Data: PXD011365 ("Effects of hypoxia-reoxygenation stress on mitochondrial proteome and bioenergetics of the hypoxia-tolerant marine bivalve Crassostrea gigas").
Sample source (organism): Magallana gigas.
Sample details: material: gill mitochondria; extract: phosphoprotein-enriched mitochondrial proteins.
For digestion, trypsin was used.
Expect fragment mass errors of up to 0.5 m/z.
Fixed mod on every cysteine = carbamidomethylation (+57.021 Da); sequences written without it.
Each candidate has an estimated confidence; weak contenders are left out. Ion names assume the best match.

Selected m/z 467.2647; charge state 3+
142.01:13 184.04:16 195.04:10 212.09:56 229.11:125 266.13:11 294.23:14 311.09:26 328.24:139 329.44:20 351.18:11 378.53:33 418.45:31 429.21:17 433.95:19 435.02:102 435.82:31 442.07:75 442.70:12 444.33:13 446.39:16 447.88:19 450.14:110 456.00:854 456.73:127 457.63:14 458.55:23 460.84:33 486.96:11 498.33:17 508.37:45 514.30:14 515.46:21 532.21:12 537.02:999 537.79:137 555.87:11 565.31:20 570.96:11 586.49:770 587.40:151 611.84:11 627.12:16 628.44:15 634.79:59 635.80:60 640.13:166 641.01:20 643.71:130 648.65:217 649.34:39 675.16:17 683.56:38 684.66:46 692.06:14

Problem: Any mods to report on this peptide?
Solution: No modifications to list.

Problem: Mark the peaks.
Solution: 212.09 = b_2-NH3, 229.11 = b_2, 311.09 = b_3-NH3, 328.24 = b_3, 435.02 = y_7^2+ or b_8-H2O^2+, 508.37 = y_8^2+, 537.02 = y_9^2+, 586.49 = y_10^2+, 643.71 = y_11^2+

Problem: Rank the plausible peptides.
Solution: NNVGFIQLNRPK
Chance of being right: 99%
Competing matches: nothing close

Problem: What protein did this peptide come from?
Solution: Enoyl-CoA hydratase, mitochondrial (A0A8W8ICD2), residues 51 to 62.

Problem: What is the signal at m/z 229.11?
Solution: That peak, m/z 229.11, is b_2: the first 2 residues (NN), charge 1+.

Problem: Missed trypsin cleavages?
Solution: Missed cleavages: none.